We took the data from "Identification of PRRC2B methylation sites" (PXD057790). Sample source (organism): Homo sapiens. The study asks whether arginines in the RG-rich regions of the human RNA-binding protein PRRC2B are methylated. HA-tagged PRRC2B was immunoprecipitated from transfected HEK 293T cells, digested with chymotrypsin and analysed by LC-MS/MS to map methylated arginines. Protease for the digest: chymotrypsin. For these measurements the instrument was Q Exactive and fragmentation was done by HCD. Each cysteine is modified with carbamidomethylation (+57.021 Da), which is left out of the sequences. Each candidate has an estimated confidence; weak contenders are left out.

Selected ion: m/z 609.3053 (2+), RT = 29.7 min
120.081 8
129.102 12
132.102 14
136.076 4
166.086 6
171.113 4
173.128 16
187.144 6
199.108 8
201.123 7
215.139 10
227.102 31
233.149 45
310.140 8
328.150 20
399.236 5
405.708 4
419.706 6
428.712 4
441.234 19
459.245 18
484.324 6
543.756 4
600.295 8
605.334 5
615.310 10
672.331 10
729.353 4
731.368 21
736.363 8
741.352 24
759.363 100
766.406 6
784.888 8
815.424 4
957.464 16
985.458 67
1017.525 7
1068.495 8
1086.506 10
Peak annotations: 132.102 (y1 +L) | 233.149 (y2 +T) | 459.245 (y4 +PE) | 399.236 (b3 +RLE) | 615.310 (b5 +SE) | 672.331 (b6 +G) | 759.363 (b7 +S) | 428.712 (b8²⁺ +P) | 985.458 (b9 +E) | 1086.506 (b10 +T) | 543.756 (b10²⁺) | 215.139 (y2-H2O) | 441.234 (y4-H2O) | 741.352 (b7-H2O) | 419.706 (b8-H2O²⁺) | 1068.495 (b10-H2O) | 731.368 (a7) | 957.464 (a9) | 600.295 (parent-H2O²⁺) | 199.108 (int(PE-CO)) | 227.102 (int(PE)) | 310.140 (int(PET-H2O)) | 328.150 (int(PET))
Candidate: RLESEGSPETL
Est. probability: 99%
Modified residues: none; Molecular formula: C50H84N14O21; Mass error: +2.1 ppm; Share of listed intensity explained: 80%; Cleavages seen: 7 of 10; Neutral mass: 1216.596 Da